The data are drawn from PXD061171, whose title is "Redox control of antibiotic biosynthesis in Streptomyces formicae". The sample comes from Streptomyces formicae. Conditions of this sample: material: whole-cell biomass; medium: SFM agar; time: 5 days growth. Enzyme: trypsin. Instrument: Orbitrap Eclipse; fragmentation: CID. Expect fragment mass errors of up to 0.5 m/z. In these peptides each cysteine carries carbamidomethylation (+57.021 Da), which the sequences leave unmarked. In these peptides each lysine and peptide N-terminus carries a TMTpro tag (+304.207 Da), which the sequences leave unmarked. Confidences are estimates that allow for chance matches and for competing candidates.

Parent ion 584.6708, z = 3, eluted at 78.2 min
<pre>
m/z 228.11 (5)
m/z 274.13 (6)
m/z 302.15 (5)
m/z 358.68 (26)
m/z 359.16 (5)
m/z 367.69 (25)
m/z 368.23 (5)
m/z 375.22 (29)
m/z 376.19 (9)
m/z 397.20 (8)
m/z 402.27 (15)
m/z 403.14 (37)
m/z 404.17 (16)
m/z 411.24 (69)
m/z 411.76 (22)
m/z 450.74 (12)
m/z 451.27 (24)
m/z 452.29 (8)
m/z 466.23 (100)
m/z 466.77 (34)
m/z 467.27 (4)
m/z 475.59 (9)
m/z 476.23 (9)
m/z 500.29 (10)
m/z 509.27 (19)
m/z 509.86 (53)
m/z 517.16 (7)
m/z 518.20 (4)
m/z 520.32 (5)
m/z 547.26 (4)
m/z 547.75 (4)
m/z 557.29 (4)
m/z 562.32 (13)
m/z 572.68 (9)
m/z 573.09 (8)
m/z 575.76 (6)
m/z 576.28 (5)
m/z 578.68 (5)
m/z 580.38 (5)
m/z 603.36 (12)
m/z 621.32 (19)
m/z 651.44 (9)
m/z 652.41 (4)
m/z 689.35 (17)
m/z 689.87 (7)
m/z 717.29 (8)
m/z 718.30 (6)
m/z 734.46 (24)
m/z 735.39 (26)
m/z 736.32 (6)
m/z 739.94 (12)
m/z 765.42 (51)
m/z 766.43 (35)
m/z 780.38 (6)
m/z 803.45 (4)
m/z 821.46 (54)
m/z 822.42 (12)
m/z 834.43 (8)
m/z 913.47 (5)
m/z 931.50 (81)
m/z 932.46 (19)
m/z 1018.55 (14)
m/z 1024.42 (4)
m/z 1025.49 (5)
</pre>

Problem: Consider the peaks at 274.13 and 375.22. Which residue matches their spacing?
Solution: gap=101.09; residue=threonine (T); residue mass=101.05

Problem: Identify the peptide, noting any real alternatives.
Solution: SGATLSPVFNVTVR
Est. probability: 99%

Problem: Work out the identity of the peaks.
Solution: 274.13 y2; 375.22 y3; 376.19 y3+i; 411.24 b6^2; 450.74 b7-18^2; 466.23 y8^2; 500.29 b8-18^2; 509.27 b8^2; 509.86 y9^2; 520.32 b3; 557.29 y10-18^2; 603.36 b4-18; 621.32 b4; 689.35 b11^2; 734.46 b5; 735.39 y6; 736.32 y6+i; 739.94 b12^2; 780.38 b13-18^2; 803.45 b6-18; 821.46 b6; 822.42 b6+i; 834.43 y7; 913.47 y8-18; 931.50 y8; 932.46 y8+i; 1018.55 y9

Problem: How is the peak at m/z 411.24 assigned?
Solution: m/z 411.24 = b6^2; the first 6 residues (SGATLS), charge 2+.

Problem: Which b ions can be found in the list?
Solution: b3, b4, b5, b6, b8, b11 and b12.

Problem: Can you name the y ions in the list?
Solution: y2, y3, y6, y7, y8 and y9.